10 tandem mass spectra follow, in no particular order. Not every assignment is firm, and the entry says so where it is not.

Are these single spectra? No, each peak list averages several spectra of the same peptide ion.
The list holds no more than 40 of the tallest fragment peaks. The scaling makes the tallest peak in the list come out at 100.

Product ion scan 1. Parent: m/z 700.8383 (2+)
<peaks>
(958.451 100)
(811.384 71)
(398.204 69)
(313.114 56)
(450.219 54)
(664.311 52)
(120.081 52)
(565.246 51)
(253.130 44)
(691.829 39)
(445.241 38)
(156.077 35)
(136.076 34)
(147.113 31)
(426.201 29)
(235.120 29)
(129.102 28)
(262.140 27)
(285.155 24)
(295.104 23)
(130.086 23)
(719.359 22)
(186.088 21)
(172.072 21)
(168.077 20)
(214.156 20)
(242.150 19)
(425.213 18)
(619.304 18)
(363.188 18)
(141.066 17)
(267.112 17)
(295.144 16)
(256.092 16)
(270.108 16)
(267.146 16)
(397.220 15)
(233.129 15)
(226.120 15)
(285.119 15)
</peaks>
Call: QGSGIFFVDSTDK
Posterior probability: 0.99
Ions assigned:
ion	m/z
y1+	147.113
y2+	262.140
y3+	363.188
y4+	450.219
y5+	565.246
y6+	664.311
y7+	811.384
y8+	958.451
b2+	186.088
y1-H2O+	129.102
y1-NH3+	130.086
b2-H2O+	168.077
b3-NH3+	256.092
b4-NH3+	313.114
b5-H2O+	425.213
b5-NH3+	426.201
precursor-H2O++	691.829
internal FF-CO	267.146
internal FF	295.144
imm F	120.081

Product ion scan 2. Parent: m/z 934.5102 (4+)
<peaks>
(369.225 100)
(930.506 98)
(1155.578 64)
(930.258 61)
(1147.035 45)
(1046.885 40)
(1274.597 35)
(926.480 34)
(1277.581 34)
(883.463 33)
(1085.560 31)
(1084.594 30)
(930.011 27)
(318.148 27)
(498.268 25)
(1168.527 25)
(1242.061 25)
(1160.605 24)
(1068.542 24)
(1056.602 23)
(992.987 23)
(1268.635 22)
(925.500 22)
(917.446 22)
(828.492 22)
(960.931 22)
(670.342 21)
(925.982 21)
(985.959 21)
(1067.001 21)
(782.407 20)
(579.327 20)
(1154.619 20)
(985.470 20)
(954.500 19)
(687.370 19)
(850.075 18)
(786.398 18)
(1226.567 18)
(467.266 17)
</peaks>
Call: QKQVIGVDINQHAVDTINRGEIHIVEPDLASVVK
Posterior probability: 0.60
Ions assigned:
ion	m/z
y8+	828.492
y10+	1056.602
y29+++	1046.885
y30+++	1084.594
b17++	930.506
b4-NH3+	467.266
precursor-H2O++++	930.011
precursor-NH3++++	930.258

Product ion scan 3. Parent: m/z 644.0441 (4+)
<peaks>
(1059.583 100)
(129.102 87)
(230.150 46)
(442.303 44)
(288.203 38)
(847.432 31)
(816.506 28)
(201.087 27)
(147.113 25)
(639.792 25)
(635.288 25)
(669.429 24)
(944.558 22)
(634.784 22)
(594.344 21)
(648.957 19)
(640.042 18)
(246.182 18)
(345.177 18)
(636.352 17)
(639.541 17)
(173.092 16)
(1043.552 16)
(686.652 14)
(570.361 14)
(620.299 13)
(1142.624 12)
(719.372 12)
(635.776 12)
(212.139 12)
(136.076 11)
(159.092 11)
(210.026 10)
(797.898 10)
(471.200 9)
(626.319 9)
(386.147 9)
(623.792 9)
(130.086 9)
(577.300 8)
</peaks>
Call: QSNWLSGQHGEEGGSM(+15.99)RGAANDLR
Posterior probability: 0.60
Close rivals: PAPMSEAEFRWEHNQDAMAVEK (0.15)
Ions assigned (top candidate):
ion	m/z
y2+	288.203
y19+++	648.957
y20+++	686.652
precursor-H2O++++	639.541
precursor-NH3++++	639.792
imm W	159.092
precursor-NH3++++ isotope	640.042

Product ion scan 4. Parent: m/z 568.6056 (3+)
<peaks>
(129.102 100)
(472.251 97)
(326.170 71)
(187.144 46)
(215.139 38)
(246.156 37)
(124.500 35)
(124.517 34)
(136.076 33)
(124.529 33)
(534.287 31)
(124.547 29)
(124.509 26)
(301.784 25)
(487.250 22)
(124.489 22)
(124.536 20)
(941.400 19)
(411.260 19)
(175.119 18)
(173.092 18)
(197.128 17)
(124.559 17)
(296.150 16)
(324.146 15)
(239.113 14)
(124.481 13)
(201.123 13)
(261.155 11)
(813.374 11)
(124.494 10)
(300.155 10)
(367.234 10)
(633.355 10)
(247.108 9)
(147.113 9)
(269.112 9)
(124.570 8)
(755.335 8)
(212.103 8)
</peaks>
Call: Q(-17.03)YLTHEGEYKPEAR
Posterior probability: 0.90
Ions assigned:
ion	m/z
y1+	175.119
y2+	246.156
y4+	472.251
b6+	755.335
b8+	941.400
a2+	247.108
imm Y	136.076

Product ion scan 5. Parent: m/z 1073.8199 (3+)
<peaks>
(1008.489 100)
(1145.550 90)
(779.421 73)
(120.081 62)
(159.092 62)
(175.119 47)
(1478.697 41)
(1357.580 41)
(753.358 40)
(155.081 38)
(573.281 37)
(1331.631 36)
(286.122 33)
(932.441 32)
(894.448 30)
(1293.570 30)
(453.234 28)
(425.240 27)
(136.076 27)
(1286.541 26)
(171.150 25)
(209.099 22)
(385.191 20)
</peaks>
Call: Q(-17.03)LDLYHM(+15.99)QEEAPGMVFWHNDGWTIFR
Posterior probability: 0.85
Ions assigned:
ion	m/z
y1+	175.119
y6+	779.421
y7+	894.448
y8+	1008.489
y9+	1145.550
y9++	573.281
y10+	1331.631
y11+	1478.697
b4+	453.234
b6+	753.358
b10+	1286.541
b11+	1357.580
y21-H2O++	1293.570
a4+	425.240
internal PG	155.081
internal PGM	286.122
internal PGMV	385.191
imm F	120.081
imm Y	136.076
imm W	159.092

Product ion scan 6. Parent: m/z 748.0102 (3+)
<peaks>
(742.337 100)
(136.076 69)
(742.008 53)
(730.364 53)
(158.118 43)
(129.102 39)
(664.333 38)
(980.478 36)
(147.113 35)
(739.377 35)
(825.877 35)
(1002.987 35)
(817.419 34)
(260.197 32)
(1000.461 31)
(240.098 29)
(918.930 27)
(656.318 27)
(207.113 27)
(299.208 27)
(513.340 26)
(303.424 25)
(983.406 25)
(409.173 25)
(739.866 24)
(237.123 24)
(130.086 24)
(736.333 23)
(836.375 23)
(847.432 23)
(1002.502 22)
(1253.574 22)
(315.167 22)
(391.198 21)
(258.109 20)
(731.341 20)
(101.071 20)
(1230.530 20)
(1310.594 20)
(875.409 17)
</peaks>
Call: QNYSVSHN(+0.98)GRWDYGTSELK
Posterior probability: 0.90
Ions assigned:
ion	m/z
y1+	147.113
y2+	260.197
y11++	656.318
y14++	825.877
y15++	875.409
y16++	918.930
y17++	1000.461
y1-H2O+	129.102
y1-NH3+	130.086
b17-NH3++	983.406
a1+	101.071
precursor-H2O+++	742.008
precursor-NH3+++	742.337
internal YGTS	409.173
imm Y	136.076

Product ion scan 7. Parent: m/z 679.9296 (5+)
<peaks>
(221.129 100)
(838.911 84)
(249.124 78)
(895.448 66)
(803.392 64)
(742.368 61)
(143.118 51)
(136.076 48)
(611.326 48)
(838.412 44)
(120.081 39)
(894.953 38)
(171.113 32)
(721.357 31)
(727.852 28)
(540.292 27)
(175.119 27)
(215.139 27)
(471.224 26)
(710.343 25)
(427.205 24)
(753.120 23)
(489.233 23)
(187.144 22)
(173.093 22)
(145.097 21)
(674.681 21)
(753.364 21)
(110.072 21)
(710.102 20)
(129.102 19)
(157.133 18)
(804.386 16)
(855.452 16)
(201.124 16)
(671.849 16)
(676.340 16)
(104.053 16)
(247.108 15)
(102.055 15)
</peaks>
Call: Q(-17.03)YITALNIIHYM(+15.99)HDKYSYEASLMALHDR
Posterior probability: 0.90
Ions assigned:
ion	m/z
y1+	175.119
y3+	427.205
y4+	540.292
y5+	611.326
y6+	742.368
y7+	855.452
b4+	489.233
b4-H2O+	471.224
a2+	247.108
imm E	102.055
imm M	104.053
imm H	110.072
imm Y	136.076

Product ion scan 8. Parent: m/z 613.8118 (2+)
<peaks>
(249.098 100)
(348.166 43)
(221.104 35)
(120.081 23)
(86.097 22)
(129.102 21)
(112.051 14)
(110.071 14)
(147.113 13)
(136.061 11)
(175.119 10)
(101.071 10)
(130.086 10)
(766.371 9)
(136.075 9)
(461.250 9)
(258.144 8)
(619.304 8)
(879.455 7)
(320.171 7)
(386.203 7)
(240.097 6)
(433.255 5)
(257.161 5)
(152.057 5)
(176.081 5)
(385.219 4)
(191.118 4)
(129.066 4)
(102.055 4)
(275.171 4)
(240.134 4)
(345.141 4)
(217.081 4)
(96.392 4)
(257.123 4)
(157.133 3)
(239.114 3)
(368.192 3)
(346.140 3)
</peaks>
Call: Q(-17.03)HVLFSEQQK
Posterior probability: 0.99
Ions assigned:
ion	m/z
y1+	147.113
y2+	275.171
y5+	619.304
y6+	766.371
y7+	879.455
b2+	249.098
b3+	348.166
b4+	461.250
y1-H2O+	129.102
y1-NH3+	130.086
y2-H2O+	257.161
y2-NH3+	258.144
y3-H2O+	385.219
y3-NH3+	386.203
a2+	221.104
a3+	320.171
a4+	433.255
internal SE	217.081
internal QQ	257.123
internal SEQ	345.141
imm L/I	86.097
imm Q	101.071
imm E	102.055
imm H	110.071
imm F	120.081

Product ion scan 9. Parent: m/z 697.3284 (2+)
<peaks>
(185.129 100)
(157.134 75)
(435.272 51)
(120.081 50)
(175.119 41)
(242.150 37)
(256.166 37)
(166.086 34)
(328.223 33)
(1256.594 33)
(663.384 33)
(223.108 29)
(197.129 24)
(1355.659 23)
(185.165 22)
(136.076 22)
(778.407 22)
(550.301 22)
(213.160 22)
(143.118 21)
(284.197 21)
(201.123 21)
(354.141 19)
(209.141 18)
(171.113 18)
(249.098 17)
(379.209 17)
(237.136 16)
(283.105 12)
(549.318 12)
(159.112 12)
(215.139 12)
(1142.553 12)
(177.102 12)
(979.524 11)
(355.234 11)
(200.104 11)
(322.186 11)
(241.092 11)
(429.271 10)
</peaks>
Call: QGNALGWATAGGSGF
Posterior probability: 0.60
Ions assigned:
ion	m/z
y1+	166.086
y2+	223.108
b3-NH3+	283.105
b4-NH3+	354.141
imm F	120.081

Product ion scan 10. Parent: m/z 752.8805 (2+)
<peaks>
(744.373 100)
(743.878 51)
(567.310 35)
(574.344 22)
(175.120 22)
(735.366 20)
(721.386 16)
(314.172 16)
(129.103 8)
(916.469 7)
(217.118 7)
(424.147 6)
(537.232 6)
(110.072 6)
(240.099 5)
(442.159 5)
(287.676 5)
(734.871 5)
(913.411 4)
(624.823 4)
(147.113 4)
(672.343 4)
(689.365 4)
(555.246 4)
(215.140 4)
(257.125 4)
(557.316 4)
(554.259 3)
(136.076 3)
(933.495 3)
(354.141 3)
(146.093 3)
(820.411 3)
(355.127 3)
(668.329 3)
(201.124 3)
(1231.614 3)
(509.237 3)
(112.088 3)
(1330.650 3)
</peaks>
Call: QQDSIIMDAATRR
Posterior probability: 0.99
Ions assigned:
ion	m/z
y1+	175.120
y5+	574.344
y6+	689.365
y7+	820.411
y8+	933.495
y10++	567.310
y11++	624.823
b2+	257.125
b12+	1330.650
y5-NH3+	557.316
y6-NH3+	672.343
y8-NH3+	916.469
y11-NH3+	1231.614
b2-NH3+	240.099
b3-H2O+	354.141
b3-NH3+	355.127
b4-NH3+	442.159
b5-H2O+	554.259
b5-NH3+	555.246
b6-NH3+	668.329
b8-H2O+	913.411
precursor-H2O++	743.878
precursor-NH3++	744.373
internal SI	201.124
imm R-NH3	112.088

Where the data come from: The sample under study is from Escherichia coli. For these spectra the fragmentation method was HCD.